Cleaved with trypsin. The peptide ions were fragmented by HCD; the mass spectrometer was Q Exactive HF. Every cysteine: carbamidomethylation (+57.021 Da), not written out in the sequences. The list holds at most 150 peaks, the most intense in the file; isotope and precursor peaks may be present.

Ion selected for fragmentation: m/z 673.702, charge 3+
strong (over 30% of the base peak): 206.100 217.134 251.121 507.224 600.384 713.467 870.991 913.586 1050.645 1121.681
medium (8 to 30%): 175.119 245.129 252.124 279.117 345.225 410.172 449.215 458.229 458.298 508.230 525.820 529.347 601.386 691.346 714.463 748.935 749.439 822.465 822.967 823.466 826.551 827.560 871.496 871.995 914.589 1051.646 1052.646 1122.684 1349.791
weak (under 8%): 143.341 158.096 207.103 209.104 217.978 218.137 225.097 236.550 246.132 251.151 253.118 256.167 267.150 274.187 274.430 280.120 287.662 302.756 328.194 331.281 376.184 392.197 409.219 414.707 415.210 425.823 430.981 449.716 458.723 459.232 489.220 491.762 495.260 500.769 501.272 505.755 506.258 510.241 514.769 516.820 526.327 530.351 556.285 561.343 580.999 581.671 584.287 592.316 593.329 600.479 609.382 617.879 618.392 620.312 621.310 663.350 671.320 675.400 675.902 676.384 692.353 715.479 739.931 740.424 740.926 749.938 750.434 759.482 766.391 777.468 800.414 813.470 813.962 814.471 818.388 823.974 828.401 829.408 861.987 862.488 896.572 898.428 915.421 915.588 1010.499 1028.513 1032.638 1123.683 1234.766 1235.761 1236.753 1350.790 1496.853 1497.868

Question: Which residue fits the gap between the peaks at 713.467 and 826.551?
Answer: For a gap of 113.084, the match is leucine or isoleucine (L/I), with residue mass 113.084.

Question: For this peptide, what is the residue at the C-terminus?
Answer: R (arginine).

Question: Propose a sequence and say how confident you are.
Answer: MFPFFDIAHSLLAALAVR
Chance of being right: 99%

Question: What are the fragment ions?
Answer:
175.119 → y_1
209.104 → internal AH
217.134 → internal FP-CO
218.137 → internal FP-CO M+1
225.097 → internal HS
245.129 → internal FP
246.132 → internal FP M+1
251.121 → a_2
252.124 → a_2 M+1
256.167 → internal LAA
274.187 → y_2
279.117 → b_2
280.120 → b_2 M+1
328.194 → y_3-NH3
345.225 → y_3
376.184 → internal FDI
392.197 → internal FPF
409.219 → internal IAHS
410.172 → internal FFD
507.224 → internal PFFD
508.230 → internal PFFD M+1
516.820 → y_10-H2O(2+)
525.820 → y_10(2+)
526.327 → y_10(2+) M+1
529.347 → y_5
530.351 → y_5 M+1
561.343 → y_11(2+)
580.999 → y_16(3+)
600.384 → y_6
601.386 → y_6 M+1
617.879 → y_12(2+)
620.312 → internal PFFDI
621.310 → internal PFFDI M+1
675.400 → y_13(2+)
675.902 → y_13(2+) M+1
691.346 → internal PFFDIA
692.353 → internal PFFDIA M+1
713.467 → y_7
739.931 → y_14-H2O(2+)
748.935 → y_14(2+)
749.439 → y_14(2+) M+1
749.938 → y_14(2+) M+2
750.434 → y_14(2+) M+3
813.470 → y_15-H2O(2+)
822.465 → y_15(2+)
822.967 → y_15(2+) M+1
823.466 → y_15(2+) M+2
823.974 → y_15(2+) M+3
826.551 → y_8
827.560 → y_8 M+1
861.987 → y_16-H2O(2+)
862.488 → y_16-H2O(2+) M+1
870.991 → y_16(2+)
871.496 → y_16(2+) M+1
871.995 → y_16(2+) M+2
913.586 → y_9
914.589 → y_9 M+1
915.588 → y_9 M+2
1032.638 → y_10-H2O
1050.645 → y_10
1051.646 → y_10 M+1
1052.646 → y_10 M+2
1121.681 → y_11
1122.684 → y_11 M+1
1123.683 → y_11 M+2
1234.766 → y_12
1235.761 → y_12 M+1
1349.791 → y_13
1350.790 → y_13 M+1
1496.853 → y_14
1497.868 → y_14 M+1